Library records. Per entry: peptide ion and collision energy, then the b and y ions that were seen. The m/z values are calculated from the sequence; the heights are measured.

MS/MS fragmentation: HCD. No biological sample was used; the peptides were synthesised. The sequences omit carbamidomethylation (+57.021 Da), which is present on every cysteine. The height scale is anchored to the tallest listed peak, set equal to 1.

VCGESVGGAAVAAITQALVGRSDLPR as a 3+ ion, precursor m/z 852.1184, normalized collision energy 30
175.119 0.02 y1; 260.106 0.28 b2; 272.172 0.02 y2; 317.128 0.07 b3; 385.256 0.12 y3; 446.170 0.10 b4; 506.799 0.01 y9²⁺; 533.202 0.06 b5; 632.271 0.05 b6; 656.870 0.01 y12²⁺;
689.292 0.01 b7; 713.412 0.01 y13²⁺; 748.931 0.03 y14²⁺; 784.449 0.09 y15²⁺; 817.351 0.01 b9; 833.984 0.08 y16²⁺; 869.502 0.14 y17²⁺; 888.388 0.01 b10; 905.021 0.07 y18²⁺; 933.531 0.20 y19²⁺;
962.042 1.00 y20²⁺; 1011.576 0.21 y21²⁺; 1012.590 0.10 y9; 1055.092 0.29 y22²⁺; 1085.550 0.01 b23²⁺; 1119.614 0.05 y23²⁺; 1148.124 0.36 y24²⁺; 1228.140 0.02 y25²⁺

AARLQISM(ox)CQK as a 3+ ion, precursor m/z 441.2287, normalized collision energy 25
143.081 0.04 b2; 147.113 0.07 y1; 150.095 0.01 b3²⁺; 270.666 0.35 b5²⁺; 275.171 0.03 y2; 291.622 0.02 y4²⁺; 299.183 0.06 b3; 327.208 0.06 b6²⁺; 335.138 0.16 y5²⁺; 370.724 0.09 b7²⁺;
391.680 0.06 y6²⁺; 412.267 0.09 b4; 435.202 0.20 y3; 444.242 0.02 b8²⁺; 524.257 0.01 b9²⁺; 540.325 0.94 b5; 582.237 0.32 y4; 590.302 0.19 y9²⁺; 625.821 0.23 y10²⁺; 653.409 0.18 b6;
669.269 1.00 y5; 740.441 0.02 b7; 782.354 0.24 y6; 887.477 0.01 b8

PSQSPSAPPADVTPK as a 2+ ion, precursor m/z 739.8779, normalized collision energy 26
147.113 0.01 y1; 244.166 0.29 y2; 313.151 0.22 b3; 345.213 0.10 y3; 400.183 0.65 b4; 412.729 0.02 y8²⁺; 444.282 0.11 y4; 497.235 0.04 b5; 540.290 0.14 y11²⁺; 559.309 0.02 y5;
583.806 0.04 y12²⁺; 584.267 0.03 b6; 630.346 0.01 y6; 647.836 0.08 y13²⁺; 655.305 0.33 b7; 691.352 0.04 y14²⁺; 727.398 0.05 y7; 752.357 0.03 b8; 824.451 0.92 y8; 895.488 0.09 y9;
920.447 0.01 b10; 982.520 0.08 y10; 1035.474 0.07 b11; 1079.573 1.00 y11; 1134.543 0.05 b12; 1166.605 0.31 y12; 1235.590 0.10 b13; 1294.664 0.02 y13; 1381.696 0.02 y14

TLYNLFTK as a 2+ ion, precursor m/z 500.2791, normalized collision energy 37
147.113 0.29 y1; 215.139 0.49 b2; 248.160 0.66 y2; 378.202 0.02 b3; 393.213 0.01 y6²⁺; 395.229 0.81 y3; 492.245 0.04 b4; 508.313 0.36 y4; 605.329 0.11 b5; 622.356 0.36 y5;
752.398 0.01 b6; 785.419 1.00 y6; 898.503 0.07 y7

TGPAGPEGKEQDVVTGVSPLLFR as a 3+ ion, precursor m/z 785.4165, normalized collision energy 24
175.119 0.03 y1; 256.129 0.03 b3; 322.187 0.03 y2; 327.166 0.11 b4; 366.724 0.04 y6²⁺; 384.188 0.05 b5; 495.293 0.04 y9²⁺; 584.267 0.45 b12²⁺; 610.283 0.05 b7; 633.802 0.70 b13²⁺;
645.408 0.40 y5; 683.336 0.40 b14²⁺; 732.440 0.59 y6; 733.860 0.26 b15²⁺; 762.370 0.19 b16²⁺; 811.905 0.11 b17²⁺; 831.509 0.22 y7; 855.421 0.11 b18²⁺; 888.530 0.63 y8; 924.442 0.04 b10;
986.031 0.16 y18²⁺; 989.578 1.00 y9; 1014.542 0.19 y19²⁺; 1088.646 0.28 y10; 1167.528 0.05 b12; 1266.596 0.15 b13

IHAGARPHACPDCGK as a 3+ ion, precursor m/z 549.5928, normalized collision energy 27
147.113 0.01 y1; 204.134 0.01 y2; 251.150 0.22 b2; 322.187 0.04 b3; 364.165 0.08 y3; 420.733 0.01 b8²⁺; 536.267 0.01 b10²⁺; 576.245 0.02 y5; 642.307 0.07 b12²⁺; 663.296 0.19 y12²⁺;
698.814 1.00 y13²⁺; 722.322 0.01 b13²⁺; 736.275 0.01 y6; 750.833 0.01 b14²⁺; 767.344 0.03 y14²⁺; 1041.424 0.01 y9